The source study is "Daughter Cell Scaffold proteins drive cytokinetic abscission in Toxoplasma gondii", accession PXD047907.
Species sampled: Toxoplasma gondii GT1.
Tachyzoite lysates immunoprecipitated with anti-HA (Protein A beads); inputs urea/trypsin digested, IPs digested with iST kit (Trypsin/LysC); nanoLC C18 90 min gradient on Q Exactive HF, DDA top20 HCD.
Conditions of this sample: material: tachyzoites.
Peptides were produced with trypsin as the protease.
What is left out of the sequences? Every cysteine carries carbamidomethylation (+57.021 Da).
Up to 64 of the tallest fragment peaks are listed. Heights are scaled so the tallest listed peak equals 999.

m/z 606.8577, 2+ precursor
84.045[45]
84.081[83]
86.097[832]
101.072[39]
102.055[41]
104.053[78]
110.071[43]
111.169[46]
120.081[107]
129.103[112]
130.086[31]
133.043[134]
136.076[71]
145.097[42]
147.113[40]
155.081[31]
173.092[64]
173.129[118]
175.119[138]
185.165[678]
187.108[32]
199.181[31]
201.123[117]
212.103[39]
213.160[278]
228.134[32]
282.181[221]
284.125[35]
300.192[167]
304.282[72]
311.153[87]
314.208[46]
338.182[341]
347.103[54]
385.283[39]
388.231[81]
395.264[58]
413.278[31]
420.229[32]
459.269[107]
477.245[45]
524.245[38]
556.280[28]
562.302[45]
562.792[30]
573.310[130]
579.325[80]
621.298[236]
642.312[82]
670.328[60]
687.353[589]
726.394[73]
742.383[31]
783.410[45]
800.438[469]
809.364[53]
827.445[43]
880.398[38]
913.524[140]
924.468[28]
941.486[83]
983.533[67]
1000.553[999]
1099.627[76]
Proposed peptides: {"IVSLLNNAGGVR": 0.99}
PTMs: none
Bond coverage: 9 of 11
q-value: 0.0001
Source protein: Histidine--tRNA ligase, cytoplasmic (TGGT1_280600, S7W2N3)
Species: Toxoplasma gondii
Observed mass: 1211.701 Da
Residues the ladder does not order: G9-V11
Peak labels: 1000.55 (y10+), 86.10 (imm. L/I), 185.17 (a2+), 687.35 (y7+), 800.44 (y8+), 213.16 (b2+), 282.18 (b3-H2O+), 300.19 (b3+), 913.52 (y9+), 175.12 (y1+), 573.31 (y6+), 173.13 (int(SL-CO)), 201.12 (int(SL)), 459.27 (y5+), 388.23 (y4+), 1099.63 (y11+), 983.53 (y10-NH3+), 670.33 (y7-NH3+), 395.26 (b4-H2O+), 314.21 (int(SLL)), 783.41 (y8-NH3+), 385.28 (a4+), 187.11 (int(VS)), 228.13 (int(LN)), 413.28 (b4+), 556.28 (y6-NH3+)
Probably co-isolated: KVEHFTPNIGCVCAGMPADYR, charge 4, m/z 606.28; its peaks: 338.18 (y2+), 524.25 (y4+), 621.30 (y5+), 742.38 (b6+), 809.36 (y7+), 880.40 (y8+)